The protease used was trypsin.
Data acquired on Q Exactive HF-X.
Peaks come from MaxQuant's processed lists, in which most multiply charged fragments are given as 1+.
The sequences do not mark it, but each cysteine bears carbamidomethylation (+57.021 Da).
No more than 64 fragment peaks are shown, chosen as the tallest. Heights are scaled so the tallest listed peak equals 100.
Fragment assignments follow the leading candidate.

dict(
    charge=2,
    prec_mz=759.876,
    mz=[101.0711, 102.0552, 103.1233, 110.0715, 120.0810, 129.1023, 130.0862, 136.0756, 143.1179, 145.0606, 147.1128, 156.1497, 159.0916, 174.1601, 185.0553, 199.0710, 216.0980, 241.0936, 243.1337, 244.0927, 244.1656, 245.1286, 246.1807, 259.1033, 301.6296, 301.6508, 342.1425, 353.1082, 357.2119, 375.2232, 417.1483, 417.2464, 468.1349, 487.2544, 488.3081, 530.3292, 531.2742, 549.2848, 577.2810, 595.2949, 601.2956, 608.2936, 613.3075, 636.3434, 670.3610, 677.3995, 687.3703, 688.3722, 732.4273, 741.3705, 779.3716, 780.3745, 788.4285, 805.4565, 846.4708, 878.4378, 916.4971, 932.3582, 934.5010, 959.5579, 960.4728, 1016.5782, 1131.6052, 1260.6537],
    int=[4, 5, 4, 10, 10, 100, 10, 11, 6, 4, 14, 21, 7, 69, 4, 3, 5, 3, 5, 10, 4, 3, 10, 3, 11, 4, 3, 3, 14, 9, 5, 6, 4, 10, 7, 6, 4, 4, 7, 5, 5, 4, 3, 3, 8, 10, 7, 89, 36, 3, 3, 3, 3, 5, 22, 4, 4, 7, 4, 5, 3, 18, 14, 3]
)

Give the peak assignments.
y1 +K 147.11
y2 +V 246.18
y3 +E 375.22
y4 +I 488.31
y6 +PF 732.43
y7 +N 846.47
y8 +L 959.56
y9 +G 1016.58
y10 +D 1131.61
y11 +E 1260.65
b2 +GS 145.06
b3 +N 259.10
y1-18 129.10
y1-17 130.09
y3-18 357.21
b3-18 241.09
internal PFIE 487.25
E immonium 102.06
F immonium 120.08

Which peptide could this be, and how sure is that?
GSNEDGLNPFIEVK [firm]